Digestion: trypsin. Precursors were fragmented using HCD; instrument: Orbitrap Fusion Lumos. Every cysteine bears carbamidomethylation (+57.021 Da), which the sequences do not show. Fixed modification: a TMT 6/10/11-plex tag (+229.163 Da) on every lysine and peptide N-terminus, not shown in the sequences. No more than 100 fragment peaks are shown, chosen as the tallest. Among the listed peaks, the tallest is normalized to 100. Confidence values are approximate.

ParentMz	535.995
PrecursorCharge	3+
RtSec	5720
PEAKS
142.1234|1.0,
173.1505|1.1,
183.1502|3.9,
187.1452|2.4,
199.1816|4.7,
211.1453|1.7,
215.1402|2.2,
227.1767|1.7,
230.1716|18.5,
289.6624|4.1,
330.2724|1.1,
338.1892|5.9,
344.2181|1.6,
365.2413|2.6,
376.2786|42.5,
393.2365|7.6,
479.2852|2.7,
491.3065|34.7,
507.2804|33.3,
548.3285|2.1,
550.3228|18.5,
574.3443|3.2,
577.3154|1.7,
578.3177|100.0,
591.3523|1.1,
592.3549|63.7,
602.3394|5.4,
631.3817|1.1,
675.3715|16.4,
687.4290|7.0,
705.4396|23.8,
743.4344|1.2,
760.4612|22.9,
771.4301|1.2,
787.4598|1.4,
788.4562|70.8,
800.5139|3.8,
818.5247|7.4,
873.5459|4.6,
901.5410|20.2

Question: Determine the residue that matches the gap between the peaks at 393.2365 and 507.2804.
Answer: Observed difference: 114.0439. Matching residue: asparagine (N). Residue mass: 114.0429.

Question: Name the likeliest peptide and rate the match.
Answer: YNAPILLTDK [very high]

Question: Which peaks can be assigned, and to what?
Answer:
* 183.15 = int. PI-CO
* 187.15 = int. LT-CO
* 199.18 = int. IL-CO
* 211.15 = int. PI
* 215.14 = int. LT
* 227.18 = int. IL
* 230.17 = whole tag
* 344.22 = y4-H2O++
* 365.24 = a1
* 376.28 = y1
* 393.24 = b1
* 479.29 = a2
* 491.31 = y2
* 507.28 = b2
* 550.32 = a3
* 574.34 = y3-H2O
* 578.32 = b3
* 592.35 = y3
* 675.37 = b4
* 687.43 = y4-H2O
* 705.44 = y4
* 760.46 = a5
* 771.43 = b5-NH3
* 788.46 = b5
* 800.51 = y5-H2O
* 818.52 = y5
* 873.55 = a6
* 901.54 = b6

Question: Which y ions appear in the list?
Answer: y1, y2, y3, y4 and y5.